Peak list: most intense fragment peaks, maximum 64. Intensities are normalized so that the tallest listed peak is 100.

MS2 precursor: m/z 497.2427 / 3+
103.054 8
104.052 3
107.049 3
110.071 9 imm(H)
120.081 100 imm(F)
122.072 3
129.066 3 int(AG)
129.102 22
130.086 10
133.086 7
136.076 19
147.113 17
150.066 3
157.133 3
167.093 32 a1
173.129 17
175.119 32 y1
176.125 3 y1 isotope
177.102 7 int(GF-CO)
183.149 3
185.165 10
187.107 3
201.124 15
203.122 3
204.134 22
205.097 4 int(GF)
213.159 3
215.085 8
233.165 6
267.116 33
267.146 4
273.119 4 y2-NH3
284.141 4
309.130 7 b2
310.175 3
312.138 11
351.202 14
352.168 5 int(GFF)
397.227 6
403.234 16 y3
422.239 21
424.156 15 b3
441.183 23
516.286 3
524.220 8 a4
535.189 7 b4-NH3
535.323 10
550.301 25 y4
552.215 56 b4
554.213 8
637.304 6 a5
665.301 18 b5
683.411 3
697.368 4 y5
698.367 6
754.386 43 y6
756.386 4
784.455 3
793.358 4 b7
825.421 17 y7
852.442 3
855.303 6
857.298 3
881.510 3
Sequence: [Carbamidomethyl]-HNDQIAGFFIDR (confidence 60%) / H[Carbamidomethyl]NDQIAGFFIDR (confidence 10%) / another sequence or form (confidence 30%)

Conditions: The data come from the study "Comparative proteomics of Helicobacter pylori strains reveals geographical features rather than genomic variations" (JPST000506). Conditions of this sample: organism: Helicobacter pylori. The enzyme used for digestion was trypsin.